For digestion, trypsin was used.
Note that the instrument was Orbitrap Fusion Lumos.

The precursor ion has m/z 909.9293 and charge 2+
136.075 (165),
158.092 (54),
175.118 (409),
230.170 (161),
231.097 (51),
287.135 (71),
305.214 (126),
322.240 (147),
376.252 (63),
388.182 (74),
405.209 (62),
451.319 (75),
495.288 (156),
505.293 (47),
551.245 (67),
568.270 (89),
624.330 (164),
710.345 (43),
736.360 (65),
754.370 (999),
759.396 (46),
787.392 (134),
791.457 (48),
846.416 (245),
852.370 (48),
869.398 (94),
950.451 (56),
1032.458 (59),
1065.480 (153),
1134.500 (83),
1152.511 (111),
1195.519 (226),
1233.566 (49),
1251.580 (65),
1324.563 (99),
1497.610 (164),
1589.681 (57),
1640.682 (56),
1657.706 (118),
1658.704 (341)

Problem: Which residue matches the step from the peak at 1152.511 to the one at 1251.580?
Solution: The step is 99.069; valine (V) has residue mass 99.068 and matches it.

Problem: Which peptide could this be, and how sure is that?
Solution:
#1 [TMTpro]-W[Trp->Kynurenin]EYYDSVYTER	90%

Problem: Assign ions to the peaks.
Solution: {"y1": 175.118, "y3": 405.209, "y4": 568.270, "y6": 754.370, "y7": 869.398, "y8": 1032.458, "y9": 1195.519, "y10": 1324.563, "b1": 495.288, "b2": 624.330, "b3": 787.392, "b4": 950.451, "b5": 1065.480, "b6": 1152.511, "b7": 1251.580, "y1-NH3": 158.092, "y2-NH3": 287.135, "y3-NH3": 388.182, "y4-NH3": 551.245, "y6-H2O": 736.360, "y7-NH3": 852.370, "b6-H2O": 1134.500, "b7-H2O": 1233.566, "a3": 759.396, "int TE": 231.097, "imm(Y)": 136.075, "tag ion": 305.214}

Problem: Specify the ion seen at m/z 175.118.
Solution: m/z 175.118 is y1: the last residue (R), charge 1+.

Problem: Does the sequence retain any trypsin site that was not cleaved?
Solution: There are none.

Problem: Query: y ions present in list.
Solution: y1, y3, y4, y6, y7, y8, y9 and y10.